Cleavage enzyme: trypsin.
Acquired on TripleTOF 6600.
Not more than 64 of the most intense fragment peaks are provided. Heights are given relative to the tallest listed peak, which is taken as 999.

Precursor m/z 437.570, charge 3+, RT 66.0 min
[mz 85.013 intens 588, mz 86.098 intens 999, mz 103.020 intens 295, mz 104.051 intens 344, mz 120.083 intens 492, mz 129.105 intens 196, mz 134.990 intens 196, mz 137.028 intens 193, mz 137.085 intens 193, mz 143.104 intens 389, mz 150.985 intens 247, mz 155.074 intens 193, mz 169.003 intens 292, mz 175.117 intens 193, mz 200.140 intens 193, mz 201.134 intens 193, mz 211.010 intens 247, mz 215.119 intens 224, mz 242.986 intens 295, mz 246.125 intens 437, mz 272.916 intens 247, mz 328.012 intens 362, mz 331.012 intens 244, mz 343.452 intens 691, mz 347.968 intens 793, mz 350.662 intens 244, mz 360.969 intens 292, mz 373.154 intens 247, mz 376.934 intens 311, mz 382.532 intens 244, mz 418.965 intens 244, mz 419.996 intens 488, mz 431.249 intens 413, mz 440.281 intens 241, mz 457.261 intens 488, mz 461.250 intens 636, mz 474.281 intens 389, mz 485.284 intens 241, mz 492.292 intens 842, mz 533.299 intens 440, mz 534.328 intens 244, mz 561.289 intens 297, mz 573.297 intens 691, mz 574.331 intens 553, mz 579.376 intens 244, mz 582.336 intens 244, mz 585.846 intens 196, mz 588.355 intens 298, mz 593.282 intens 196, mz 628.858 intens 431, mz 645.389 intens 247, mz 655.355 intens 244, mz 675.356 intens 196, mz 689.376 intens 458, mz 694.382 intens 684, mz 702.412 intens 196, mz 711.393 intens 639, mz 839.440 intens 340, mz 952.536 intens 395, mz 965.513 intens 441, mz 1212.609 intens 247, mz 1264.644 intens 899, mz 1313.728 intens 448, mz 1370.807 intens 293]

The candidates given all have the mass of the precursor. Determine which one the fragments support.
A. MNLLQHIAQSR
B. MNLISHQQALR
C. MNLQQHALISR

A, MNLLQHIAQSR. The b and y ion matches total 6 for A, 3 for B and 2 for C.

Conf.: confident
Annotated peaks: 86.098 L/I immonium; 104.051 M immonium; 175.117 y1; 461.250 y4; 574.331 y5; 711.393 y6; 839.440 y7; 952.536 y8